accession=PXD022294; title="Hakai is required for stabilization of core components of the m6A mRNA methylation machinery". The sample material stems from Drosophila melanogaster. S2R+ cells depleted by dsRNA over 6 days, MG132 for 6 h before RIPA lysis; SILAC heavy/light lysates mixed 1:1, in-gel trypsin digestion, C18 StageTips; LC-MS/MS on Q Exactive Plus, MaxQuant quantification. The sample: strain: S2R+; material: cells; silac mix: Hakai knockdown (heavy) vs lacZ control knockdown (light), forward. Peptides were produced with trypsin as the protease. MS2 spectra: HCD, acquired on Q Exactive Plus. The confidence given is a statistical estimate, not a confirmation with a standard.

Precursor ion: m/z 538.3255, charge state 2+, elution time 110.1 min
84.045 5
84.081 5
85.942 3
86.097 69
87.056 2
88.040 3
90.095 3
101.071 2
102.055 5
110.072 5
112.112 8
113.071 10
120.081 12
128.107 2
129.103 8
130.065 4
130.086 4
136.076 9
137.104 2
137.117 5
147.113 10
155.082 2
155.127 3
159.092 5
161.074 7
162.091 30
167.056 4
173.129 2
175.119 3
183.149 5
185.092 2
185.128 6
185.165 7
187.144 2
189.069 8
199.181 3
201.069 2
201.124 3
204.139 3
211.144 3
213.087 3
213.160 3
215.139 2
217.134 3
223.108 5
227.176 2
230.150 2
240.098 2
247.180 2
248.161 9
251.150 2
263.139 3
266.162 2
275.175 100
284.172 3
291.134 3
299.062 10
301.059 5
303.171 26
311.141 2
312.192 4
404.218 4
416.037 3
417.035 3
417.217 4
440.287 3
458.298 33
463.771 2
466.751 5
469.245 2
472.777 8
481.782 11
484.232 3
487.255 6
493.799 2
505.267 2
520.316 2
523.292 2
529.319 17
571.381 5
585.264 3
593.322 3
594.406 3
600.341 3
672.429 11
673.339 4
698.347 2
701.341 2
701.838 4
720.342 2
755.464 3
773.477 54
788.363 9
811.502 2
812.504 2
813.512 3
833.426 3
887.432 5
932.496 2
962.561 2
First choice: not identified
Measured neutral mass: 1074.636 Da